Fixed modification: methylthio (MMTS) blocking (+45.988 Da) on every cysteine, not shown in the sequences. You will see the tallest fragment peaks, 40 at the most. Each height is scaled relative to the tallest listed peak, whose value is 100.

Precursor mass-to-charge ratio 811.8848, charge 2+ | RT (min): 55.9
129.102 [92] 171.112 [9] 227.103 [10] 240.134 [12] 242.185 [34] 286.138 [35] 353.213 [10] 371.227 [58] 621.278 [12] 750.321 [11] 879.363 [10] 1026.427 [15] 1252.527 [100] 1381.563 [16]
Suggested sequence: LKEPEFEESSGNEK
Reliability: good
Close rivals: none close
Chemical formula: C69H107N17O28 | Calculated mass: 1621.7471 Da | Mass error: +4.9 ppm | Explained intensity: 87% | Bond coverage: 6 of 13 | From protein: Chitin synthase 2 (CHS2, P14180) | Location: 849-862 | Species: Saccharomyces cerevisiae | Precursor neutral mass: 1621.755 Da | Order taken from the database: L1-K2, P4-E5, S9-K14
What each peak is:
129.102: y1-H2O
227.103: internal EP
242.185: b2
353.213: b3-H2O
371.227: b3
621.278: y6
750.321: y7
879.363: y8
1026.427: y9
1252.527: y11
1381.563: y12

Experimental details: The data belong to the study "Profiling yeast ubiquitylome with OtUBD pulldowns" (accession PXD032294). Sample species: Saccharomyces cerevisiae. The protease used was trypsin. Spectra were acquired on Q Exactive.